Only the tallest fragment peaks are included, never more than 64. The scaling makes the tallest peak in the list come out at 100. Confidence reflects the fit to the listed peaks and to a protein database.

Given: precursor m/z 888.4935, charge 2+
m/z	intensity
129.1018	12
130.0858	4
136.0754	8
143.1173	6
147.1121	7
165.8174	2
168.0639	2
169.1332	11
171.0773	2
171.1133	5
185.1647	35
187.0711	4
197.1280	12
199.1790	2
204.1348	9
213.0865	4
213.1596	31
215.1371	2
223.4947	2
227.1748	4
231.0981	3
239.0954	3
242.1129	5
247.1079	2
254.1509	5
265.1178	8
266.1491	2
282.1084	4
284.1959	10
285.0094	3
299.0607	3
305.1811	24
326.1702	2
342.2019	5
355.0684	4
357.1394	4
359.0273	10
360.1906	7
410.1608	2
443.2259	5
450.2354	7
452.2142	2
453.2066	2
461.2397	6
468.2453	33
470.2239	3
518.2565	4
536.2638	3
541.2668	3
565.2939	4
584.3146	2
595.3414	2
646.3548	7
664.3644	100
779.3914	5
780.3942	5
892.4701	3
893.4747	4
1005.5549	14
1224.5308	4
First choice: LVASTEGILLDPVYTGK
Certainty: 99%
Modifications: none
Formula: C81H134N18O26
Theoretical neutral mass: 1774.9717 Da
Precursor mass error: +0.4 ppm
Cleavages seen: 10 of 16
From protein: Pyridoxal phosphate-dependent enzyme, D-cysteine deulfhydrase family protein (BG04_827, A0A0B6AAP6)
Position in protein: 275-291
Organism: Priestia megaterium
Residues whose order the peaks leave open: L1-V2, S4-I8, P12-V13
Identified fragments: 147.1121 -> y1, 204.1348 -> y2, 305.1811 -> y3, 468.2453 -> y4, 664.3644 -> y6, 779.3914 -> y7, 892.4701 -> y8, 1005.5549 -> y9, 213.1596 -> b2, 284.1959 -> b3, 129.1018 -> y1-H2O, 130.0858 -> y1-NH3, 450.2354 -> y4-H2O, 646.3548 -> y6-H2O, 185.1647 -> a2, 143.1173 -> int. VA-CO, 169.1332 -> int. PV-CO, 171.1133 -> int. VA, 187.0711 -> int. EG, 197.1280 -> int. PV, 199.1790 -> int. IL-CO, 213.0865 -> int. DP, 227.1748 -> int. IL, 231.0981 -> int. TE, 247.1079 -> int. YT-H2O, 265.1178 -> int. YT, 326.1702 -> int. LDP, 342.2019 -> int. LLD, 360.1906 -> int. PVY, 461.2397 -> int. PVYT, 518.2565 -> int. PVYTG, 136.0754 -> immonium Y, 780.3942 -> y7 M+1

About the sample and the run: The analysed material came from Priestia megaterium NBRC 15308 = ATCC 14581. Sample conditions: strain: NBRC 15308 (ATCC 14581). Digested with trypsin. The experiment used Q Exactive as its mass spectrometer.